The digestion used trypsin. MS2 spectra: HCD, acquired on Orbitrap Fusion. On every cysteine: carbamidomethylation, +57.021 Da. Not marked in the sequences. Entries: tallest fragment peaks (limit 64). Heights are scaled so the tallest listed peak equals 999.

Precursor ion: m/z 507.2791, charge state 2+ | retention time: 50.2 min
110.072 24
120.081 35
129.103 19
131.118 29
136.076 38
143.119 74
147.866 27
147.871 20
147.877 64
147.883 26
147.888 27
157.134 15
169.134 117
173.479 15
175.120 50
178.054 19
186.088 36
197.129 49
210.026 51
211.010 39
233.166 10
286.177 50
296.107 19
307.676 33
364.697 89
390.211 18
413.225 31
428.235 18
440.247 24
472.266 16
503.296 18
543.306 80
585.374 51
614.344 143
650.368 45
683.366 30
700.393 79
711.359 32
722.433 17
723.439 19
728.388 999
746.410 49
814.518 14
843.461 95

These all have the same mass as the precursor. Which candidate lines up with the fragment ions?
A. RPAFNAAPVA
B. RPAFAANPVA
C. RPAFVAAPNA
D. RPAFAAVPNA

RPAFAANPVA, labeled B.

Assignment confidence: 98%
Ions assigned:
120.08 → Imm-F
169.13 → internal PV-CO
186.09 → internal AN
197.13 → internal PV
286.18 → y3
307.68 → b6(2+)
364.70 → b7(2+)
413.23 → b8(2+)
472.27 → b4
543.31 → b5
614.34 → b6
700.39 → a7
711.36 → b7-NH3
728.39 → b7